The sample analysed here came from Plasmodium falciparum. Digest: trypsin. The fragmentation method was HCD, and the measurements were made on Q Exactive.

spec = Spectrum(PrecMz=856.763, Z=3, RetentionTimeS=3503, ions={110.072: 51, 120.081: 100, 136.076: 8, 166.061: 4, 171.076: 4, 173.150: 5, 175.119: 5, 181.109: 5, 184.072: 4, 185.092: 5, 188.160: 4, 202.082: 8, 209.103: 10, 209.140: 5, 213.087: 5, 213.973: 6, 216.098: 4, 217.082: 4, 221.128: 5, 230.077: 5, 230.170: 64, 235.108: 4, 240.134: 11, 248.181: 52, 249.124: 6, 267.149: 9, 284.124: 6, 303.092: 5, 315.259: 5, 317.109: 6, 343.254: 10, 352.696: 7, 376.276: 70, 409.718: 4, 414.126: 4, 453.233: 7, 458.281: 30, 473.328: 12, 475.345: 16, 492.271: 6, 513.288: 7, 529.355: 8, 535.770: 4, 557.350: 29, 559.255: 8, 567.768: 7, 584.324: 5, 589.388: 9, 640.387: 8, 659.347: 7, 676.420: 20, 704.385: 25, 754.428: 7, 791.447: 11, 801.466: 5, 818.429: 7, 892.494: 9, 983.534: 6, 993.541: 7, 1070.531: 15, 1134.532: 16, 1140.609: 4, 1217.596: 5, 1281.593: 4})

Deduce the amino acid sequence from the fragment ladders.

With m/z 856.763 and charge 3+, the precursor has a neutral mass of 2567.267 Da.

Here is the y series, read from the C-terminus and starting from water plus a proton (19.018):
y1 376.276: +357.258 = K(+229.16)
y2 475.345: +99.069 = V
y3 589.388: +114.043 = N
y4 676.420: +87.032 = S
y5 791.447: +115.027 = perhaps D
y6 892.494: +101.047 = T
y7 993.541: +101.047 = T
y8 1140.609: +147.068 = F
The last y ion falls 1427.67 short of MH+, which corresponds to residues not identified by this step

b ions, from the N-terminus, starting at a proton (1.007):
b1 343.254: +342.247 = L/I with the terminal +229.16
b2 458.281: +115.027 = D
b3 557.350: +99.069 = V
b4 704.385: +147.035 = M(+15.99)
b5 818.429: +114.044 = N
b(n) 1134.532: +316.103 = residues not identified by this step
b(n) 1281.593: +147.061 = F

Joining the ladders at b 1281.593 and y 1140.609: 147.08 = F

Putting the steps together: [TMT6plex]-LDVM[Oxidation]N{316.103}FFFTT{115.027}SNVK[TMT6plex]. This is not a full sequence. Any L could be I.

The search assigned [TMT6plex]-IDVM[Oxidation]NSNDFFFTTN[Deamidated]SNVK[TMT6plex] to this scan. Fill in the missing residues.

316.103: SND, 316.102 by calculation
115.027: N[Deamidated], 115.027 by calculation
Whole peptide: calculated 2567.262 Da, measured 2567.267.

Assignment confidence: 0.99
What each peak is: imm. F 120.081 | NS-H2O internal 184.072 | NS internal 202.082 | TN[Deamidated] internal 217.082 | FT-CO internal 221.128 | ND internal 230.077 | intact tag 230.170 | FT internal 249.124 | a1 315.259 | SND internal 317.109 | b1 343.254 | y1 376.276 | b2 458.281 | y2 475.345 | a3 529.355 | b3 557.350 | y3 589.388 | b4-CH4SO 640.387 | y4 676.420 | b4 704.385 | b5-CH4SO 754.428 | y5 791.447 | b5 818.429 | y6 892.494 | y7 993.541 | b8-CH4SO 1070.531 | b8 1134.532 | y8 1140.609 | b9-CH4SO 1217.596 | b9 1281.593